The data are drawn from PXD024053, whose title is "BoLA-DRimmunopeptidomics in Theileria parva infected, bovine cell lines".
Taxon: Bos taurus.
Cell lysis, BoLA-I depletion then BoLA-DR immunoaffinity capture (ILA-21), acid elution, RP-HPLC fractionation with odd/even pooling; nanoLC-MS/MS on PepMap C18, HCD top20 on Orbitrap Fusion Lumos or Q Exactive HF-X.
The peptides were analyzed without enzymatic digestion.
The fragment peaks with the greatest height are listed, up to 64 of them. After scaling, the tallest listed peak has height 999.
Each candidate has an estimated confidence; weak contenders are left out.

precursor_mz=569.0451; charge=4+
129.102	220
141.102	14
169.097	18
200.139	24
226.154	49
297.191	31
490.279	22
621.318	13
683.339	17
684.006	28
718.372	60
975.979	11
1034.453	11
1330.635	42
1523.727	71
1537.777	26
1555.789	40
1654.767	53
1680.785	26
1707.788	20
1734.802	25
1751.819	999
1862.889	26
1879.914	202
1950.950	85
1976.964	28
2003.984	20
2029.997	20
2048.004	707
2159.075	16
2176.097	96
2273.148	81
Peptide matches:
- PKPAKPMSQMRMATPMLMRA 0.99
Mods: none | Monoisotopic mass: 2272.1499 Da | Share of listed intensity explained: 87% | Backbone bonds with an ion: 10 of 19 | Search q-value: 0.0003 | Measured neutral mass: 2272.151 Da
Ions assigned: 141.102 int(PA-CO) | 169.097 int(PA) | 200.139 int(AK) | 226.154 b2 | 297.191 int(KPA) | 490.279 y4 | 621.318 y5 | 683.339 y18^3 | 718.372 y6 | 975.979 y17^2 | 1523.727 y13 | 1537.777 b14-H2O | 1555.789 b14 | 1654.767 y14 | 1734.802 y15-NH3 | 1751.819 y15 | 1862.889 y16-NH3 | 1879.914 y16 | 1950.950 y17 | 2029.997 y18-H2O | 2048.004 y18 | 2159.075 y19-NH3 | 2176.097 y19 | 2273.148 prec